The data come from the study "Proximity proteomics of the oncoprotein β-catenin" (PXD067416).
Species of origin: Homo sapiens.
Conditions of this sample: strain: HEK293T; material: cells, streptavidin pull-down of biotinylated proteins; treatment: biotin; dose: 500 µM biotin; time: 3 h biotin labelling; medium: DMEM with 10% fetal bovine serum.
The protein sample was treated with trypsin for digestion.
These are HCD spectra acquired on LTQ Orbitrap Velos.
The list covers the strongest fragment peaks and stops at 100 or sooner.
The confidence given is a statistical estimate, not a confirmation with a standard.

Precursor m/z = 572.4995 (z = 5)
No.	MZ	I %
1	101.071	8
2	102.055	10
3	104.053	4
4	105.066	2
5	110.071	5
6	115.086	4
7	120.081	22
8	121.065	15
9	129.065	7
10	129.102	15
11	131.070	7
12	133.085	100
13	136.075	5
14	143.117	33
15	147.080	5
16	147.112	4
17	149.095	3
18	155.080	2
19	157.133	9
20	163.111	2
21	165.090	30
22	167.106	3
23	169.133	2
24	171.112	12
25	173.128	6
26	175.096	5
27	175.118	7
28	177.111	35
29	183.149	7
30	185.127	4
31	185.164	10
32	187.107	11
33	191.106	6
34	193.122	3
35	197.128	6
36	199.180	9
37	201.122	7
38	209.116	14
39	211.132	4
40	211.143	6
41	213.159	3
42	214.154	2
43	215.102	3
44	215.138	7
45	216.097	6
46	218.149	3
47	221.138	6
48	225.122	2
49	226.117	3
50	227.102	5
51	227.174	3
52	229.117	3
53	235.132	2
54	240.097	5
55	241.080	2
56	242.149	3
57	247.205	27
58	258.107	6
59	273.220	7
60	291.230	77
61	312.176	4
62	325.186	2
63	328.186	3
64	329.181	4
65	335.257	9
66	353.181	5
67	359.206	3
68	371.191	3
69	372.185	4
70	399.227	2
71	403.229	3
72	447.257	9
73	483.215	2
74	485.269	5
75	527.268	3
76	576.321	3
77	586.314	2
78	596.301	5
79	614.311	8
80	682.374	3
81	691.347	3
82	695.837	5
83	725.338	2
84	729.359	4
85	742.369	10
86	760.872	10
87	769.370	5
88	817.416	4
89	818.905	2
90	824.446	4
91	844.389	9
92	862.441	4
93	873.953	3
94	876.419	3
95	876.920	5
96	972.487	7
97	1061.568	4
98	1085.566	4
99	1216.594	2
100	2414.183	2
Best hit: AVPEKSTAPLLDVFSSMLKDTTSQHR
Conf.: almost certain
Mods: none
Molecular formula: C124H204N34O41S
Explained intensity: 19%
Bonds covered: 13 of 25
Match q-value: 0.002
Organism: Homo sapiens
Observed mass: 2857.461 Da
Identified fragments:
101.071  immonium Q
102.055  immonium E
104.053  immonium M
110.071  immonium H
120.081  immonium F
143.117  a2
171.112  b2
175.118  y1
312.176  y2
527.268  y4
695.837  y12++
729.359  y6
769.370  y13++
818.905  y14++
844.389  y7
876.419  y15++
876.920  y15++ iso1
972.487  y8
1085.566  y9
1216.594  y10